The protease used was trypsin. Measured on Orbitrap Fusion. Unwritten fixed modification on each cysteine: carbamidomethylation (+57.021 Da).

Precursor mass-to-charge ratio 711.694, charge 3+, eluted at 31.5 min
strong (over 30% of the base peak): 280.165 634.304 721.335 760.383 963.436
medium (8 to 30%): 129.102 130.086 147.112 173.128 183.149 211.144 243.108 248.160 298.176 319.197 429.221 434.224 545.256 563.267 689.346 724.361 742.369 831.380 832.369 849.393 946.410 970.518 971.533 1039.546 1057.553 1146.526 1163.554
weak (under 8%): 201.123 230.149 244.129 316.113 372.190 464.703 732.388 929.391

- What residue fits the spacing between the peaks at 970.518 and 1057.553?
  Subtraction gives 87.035, which matches the residue mass of serine (S) (87.032).

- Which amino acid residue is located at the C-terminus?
  Lysine, i.e. K.

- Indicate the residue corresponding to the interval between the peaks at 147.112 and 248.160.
  The gap comes to 101.048. The residue that fits is threonine (T), residue mass 101.048.

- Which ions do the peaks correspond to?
  147.112  y1 +K
248.160  y2 +T
319.197  y3 +A
434.224  y4 +D
563.267  y5 +E
634.304  y6 +A
721.335  y7 +S
849.393  y8 +Q
963.436  y9 +N
1163.554  y11 +SL
244.129  b2 +KD
689.346  b7
760.383  b8 +A
429.221  b9^2 +P
970.518  b10 +L
1057.553  b11 +S
129.102  y1-H2O
130.086  y1-NH3
230.149  y2-H2O
545.256  y5-H2O
831.380  y8-H2O
832.369  y8-NH3
946.410  y9-NH3
1146.526  y11-NH3
742.369  b8-H2O
1039.546  b11-H2O
732.388  a8
173.128  internal LS-CO
183.149  internal PL-CO
201.123  internal LS
211.144  internal PL
243.108  internal NQ
280.165  internal PLS-H2O
298.176  internal PLS
316.113  internal AED

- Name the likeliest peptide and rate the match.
  KDLSSTGAPLSLNQSAEDATK, probability 0.99